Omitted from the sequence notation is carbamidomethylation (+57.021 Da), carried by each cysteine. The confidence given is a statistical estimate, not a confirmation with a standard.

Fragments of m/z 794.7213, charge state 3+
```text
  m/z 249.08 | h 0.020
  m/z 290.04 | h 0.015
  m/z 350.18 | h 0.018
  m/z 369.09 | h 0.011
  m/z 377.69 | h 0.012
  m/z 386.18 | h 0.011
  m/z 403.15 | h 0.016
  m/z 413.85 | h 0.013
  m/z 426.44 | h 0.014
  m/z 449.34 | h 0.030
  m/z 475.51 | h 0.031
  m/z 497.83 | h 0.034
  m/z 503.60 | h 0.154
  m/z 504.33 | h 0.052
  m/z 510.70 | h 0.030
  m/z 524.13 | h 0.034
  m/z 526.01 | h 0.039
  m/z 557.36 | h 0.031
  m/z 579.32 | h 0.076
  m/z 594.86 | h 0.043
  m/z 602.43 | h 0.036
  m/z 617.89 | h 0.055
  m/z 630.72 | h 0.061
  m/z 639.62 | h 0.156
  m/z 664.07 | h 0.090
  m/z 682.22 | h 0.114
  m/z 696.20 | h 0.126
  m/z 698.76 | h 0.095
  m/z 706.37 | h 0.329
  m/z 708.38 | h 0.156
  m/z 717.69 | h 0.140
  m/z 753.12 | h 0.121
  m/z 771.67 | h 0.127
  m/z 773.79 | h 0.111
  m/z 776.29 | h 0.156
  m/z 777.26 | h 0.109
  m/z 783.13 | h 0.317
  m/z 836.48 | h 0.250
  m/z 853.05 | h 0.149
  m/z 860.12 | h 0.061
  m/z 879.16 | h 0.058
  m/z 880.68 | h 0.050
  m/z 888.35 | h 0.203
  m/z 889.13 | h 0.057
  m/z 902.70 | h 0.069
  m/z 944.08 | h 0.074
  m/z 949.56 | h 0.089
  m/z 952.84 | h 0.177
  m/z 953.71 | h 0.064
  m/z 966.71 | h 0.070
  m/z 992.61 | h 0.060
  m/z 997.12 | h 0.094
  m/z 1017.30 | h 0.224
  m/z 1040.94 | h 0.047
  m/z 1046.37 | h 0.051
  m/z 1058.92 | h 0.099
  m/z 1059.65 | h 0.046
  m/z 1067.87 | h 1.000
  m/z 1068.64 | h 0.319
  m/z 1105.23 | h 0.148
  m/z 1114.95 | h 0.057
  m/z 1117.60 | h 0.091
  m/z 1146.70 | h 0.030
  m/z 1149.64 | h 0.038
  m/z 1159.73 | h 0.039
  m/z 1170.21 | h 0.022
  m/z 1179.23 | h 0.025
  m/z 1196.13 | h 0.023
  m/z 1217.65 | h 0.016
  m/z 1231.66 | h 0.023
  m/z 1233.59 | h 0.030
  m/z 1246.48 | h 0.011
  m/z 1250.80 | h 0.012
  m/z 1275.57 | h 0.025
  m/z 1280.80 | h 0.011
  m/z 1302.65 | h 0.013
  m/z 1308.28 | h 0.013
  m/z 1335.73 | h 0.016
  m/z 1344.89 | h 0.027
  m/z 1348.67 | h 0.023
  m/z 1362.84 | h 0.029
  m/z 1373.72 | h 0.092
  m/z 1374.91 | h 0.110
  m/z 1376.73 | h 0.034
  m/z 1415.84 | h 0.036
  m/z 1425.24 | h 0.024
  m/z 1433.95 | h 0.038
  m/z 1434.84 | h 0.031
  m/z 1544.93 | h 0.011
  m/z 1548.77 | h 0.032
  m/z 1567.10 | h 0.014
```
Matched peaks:
249.08: b2
475.51: y7++
579.32: y4
639.62: y10++
682.22: b12++
696.20: y11++
706.37: y18-H2O+++
708.38: y5
717.69: b13++
773.79: b14++
836.48: y6
888.35: y15++
902.70: b16++
949.56: y7
952.84: y16++
966.71: b17++
992.61: b9
1017.30: y17++
1058.92: y18-H2O++ or y18-NH3++
1067.87: y18++
1149.64: y9
1233.59: b11
1362.84: b12
1373.72: y11-NH3
1415.84: b13-H2O
1433.95: b13
1434.84: b13 isotope
Putative IDs:
1. TFTEEAEALLKEAIQEQM[+15.9949]ER, 99%
Modifications: oxidation on M18 | Molecular formula: C101H164N26O38S | Monoisotopic mass: 2381.1421 Da | Mass error: +0.0 ppm | Matched intensity: 51% | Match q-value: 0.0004 | Precursor neutral mass: 2381.142 Da | Residues whose order the peaks leave open: T1-F2, A6-L9, M18-R20

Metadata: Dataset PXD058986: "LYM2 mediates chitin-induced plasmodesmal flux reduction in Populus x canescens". Sampled organism(s): Populus tremula x Populus alba. Leaf extract chitin magnetic-bead pull-down, SDS-PAGE, excised gel region in-gel trypsin digest, C18 stage tip; nanoLC on Acclaim PepMap RSLC, Orbitrap Velos Pro, data-dependent top15 CID in ion trap (MaxQuant peak lists). Conditions of this sample: strain: INRA 717-1B4; material: leaf; extract: chitin bead affinity pull-down, SDS-PAGE gel slice in-gel tryptic digest. Proteins were cut into peptides with trypsin. The experiment used LTQ Orbitrap Velos as its mass spectrometer. MS2 resolution: low (0.5 m/z tolerance).